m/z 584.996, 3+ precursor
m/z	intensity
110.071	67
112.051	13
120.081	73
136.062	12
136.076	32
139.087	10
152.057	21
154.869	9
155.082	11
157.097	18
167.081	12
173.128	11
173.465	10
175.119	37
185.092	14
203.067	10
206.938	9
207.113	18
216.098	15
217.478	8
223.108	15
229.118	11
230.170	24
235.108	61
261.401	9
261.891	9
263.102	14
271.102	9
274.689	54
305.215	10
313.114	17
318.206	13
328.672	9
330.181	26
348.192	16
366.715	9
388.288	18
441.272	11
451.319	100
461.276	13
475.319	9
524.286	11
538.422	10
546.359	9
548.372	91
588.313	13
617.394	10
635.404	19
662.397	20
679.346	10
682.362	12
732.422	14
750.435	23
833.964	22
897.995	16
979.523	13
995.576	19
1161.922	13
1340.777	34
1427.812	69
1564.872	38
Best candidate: FSLLVDSQLDSPK[TMTpro], confident, 99%
Mods: a TMTpro tag on K13
Molecular formula: C73[13C]7H130N16[15N]2O25
Calculated mass: 1751.9630 Da
Bonds covered: 7 of 12
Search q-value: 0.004
Source protein: Contactin-associated protein 1 (Cntnap1, P97846)
Precursor neutral mass: 1751.966 Da
Order not fixed by the main ion series: F1-S2, V5-L9
Fragment matches: 120.081 = imm. F, 157.097 = int. SP-CO, 167.081 = int. SP-H2O, 185.092 = int. SP, 203.067 = int. DS, 207.113 = a2, 216.098 = int. SQ, 229.118 = int. LD, 235.108 = b2, 274.689 = y2^2+, 305.215 = cleaved tag, 318.206 = y3^2+, 330.181 = b3-H2O, 348.192 = b3, 366.715 = y4-H2O^2+, 441.272 = int. LLVD, 451.319 = y1, 461.276 = b4, 548.372 = y2, 588.313 = y8-H2O^2+, 617.394 = y3-H2O, 635.404 = y3, 732.422 = y4-H2O, 750.435 = y4

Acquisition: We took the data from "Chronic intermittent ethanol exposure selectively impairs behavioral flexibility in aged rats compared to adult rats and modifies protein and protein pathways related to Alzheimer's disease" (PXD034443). Source organism: Rattus norvegicus. Sample details: material: hippocampus; time: young adult (8 weeks old at start); extract: phosphopeptide enrichment; tmt mix: ethanol gavage and water gavage rats; fraction: 10. The enzyme used for digestion was trypsin. Note that the instrument was Q Exactive HF.